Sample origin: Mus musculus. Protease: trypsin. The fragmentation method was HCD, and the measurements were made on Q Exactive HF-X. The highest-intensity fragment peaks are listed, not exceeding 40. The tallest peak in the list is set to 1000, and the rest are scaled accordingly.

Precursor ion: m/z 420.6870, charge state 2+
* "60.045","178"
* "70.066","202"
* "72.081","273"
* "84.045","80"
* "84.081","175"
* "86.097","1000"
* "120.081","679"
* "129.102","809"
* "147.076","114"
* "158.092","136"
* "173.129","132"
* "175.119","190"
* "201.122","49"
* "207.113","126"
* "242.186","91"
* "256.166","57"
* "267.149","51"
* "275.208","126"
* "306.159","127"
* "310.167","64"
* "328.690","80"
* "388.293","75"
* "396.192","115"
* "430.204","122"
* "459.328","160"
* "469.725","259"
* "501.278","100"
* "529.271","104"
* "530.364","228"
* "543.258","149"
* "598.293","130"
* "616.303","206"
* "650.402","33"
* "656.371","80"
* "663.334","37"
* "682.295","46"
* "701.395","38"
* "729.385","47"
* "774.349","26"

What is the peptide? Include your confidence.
{"ASFNDMR": 0.90}

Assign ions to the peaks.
{"175.119": "y1", "306.159": "y2", "682.295": "y5", "158.092": "y1-NH3", "60.045": "imm. S", "120.081": "imm. F"}

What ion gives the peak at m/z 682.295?
m/z 682.295 corresponds to y5, i.e. the last 5 residues (FNDMR), charge 1+.

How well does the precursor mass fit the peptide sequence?
m/z calculated: 420.6871. Resulting error: -0.2 ppm.

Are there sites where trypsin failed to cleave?
The peptide contains none.